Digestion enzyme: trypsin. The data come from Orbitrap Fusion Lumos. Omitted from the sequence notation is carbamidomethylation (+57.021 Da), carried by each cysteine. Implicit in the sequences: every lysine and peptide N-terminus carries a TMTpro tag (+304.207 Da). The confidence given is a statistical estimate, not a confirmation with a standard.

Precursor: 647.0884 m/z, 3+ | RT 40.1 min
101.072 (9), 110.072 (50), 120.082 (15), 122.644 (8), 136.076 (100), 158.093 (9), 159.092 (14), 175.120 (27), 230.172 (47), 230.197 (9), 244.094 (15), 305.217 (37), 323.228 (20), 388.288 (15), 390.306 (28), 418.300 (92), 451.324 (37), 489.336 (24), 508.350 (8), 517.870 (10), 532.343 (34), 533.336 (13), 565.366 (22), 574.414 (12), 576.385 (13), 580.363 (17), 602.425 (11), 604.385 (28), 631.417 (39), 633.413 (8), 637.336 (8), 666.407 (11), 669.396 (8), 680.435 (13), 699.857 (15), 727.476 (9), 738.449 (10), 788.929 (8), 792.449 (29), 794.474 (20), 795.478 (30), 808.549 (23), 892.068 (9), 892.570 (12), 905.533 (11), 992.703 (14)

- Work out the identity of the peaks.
  305.217: tag ion; 390.306: a1; 418.300: b1; 451.324: y1; 489.336: b2; 517.870: b4^2; 574.414: b5^2; 580.363: y2; 602.425: b3; 792.449: y4; 905.533: y5

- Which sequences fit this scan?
  #1 LAIKLPDEK - confident, 99%

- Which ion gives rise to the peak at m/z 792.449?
  m/z 792.449 corresponds to y4, i.e. the last 4 residues (PDEK), charge 1+.

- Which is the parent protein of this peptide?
  ATP-dependent 6-phosphofructokinase, platelet type (Pfkp, Q9WUA3), residues 396 to 404.

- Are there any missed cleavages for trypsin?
  Cleavage did not occur after K4; the total is 1.